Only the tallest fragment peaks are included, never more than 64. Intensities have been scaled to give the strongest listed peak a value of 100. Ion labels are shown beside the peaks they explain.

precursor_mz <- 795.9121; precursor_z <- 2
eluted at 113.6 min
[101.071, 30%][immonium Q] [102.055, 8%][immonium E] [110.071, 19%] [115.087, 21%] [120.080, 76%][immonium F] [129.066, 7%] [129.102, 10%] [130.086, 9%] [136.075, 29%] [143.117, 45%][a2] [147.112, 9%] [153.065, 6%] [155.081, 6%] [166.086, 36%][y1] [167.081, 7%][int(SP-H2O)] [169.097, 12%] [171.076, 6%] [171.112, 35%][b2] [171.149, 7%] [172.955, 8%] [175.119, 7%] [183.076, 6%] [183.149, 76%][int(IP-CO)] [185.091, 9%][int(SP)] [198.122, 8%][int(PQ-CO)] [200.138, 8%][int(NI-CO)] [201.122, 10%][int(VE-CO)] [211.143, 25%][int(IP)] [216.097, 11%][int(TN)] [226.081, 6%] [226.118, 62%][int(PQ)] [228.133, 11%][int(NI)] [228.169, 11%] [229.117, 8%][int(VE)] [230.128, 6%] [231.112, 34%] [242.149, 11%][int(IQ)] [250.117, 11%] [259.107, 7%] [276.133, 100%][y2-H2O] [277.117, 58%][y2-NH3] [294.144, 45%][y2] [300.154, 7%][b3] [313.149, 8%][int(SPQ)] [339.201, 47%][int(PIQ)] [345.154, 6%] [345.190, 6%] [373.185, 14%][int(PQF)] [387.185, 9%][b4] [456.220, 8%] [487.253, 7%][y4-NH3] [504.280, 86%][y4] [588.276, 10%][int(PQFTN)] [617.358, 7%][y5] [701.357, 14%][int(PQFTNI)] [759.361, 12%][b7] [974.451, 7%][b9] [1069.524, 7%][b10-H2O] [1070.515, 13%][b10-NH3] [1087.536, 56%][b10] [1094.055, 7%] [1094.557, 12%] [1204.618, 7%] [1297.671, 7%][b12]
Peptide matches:
- AVESPQFTNIPIQF	very strong, 99%
Error: +0.4 ppm
Intensity explained: 78%
Bond coverage: 8 of 13
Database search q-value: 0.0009
Source protein: Bm6045, isoform b (Bm6591, A0A1P6C8F6)
Species: Brugia malayi
Observed mass: 1589.810 Da

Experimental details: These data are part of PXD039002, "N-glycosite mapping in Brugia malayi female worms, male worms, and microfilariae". Organism: Brugia malayi. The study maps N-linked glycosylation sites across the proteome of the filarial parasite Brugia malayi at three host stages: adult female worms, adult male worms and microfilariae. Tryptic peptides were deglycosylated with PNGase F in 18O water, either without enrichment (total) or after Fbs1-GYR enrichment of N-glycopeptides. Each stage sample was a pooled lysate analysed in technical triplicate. Conditions of this sample: material: microfilariae; time: microfilariae; treatment: PNGase F deglycosylation in 18O water; extract: total tryptic peptides (no enrichment). The digestion used trypsin. Which instrument and fragmentation? Q Exactive and HCD.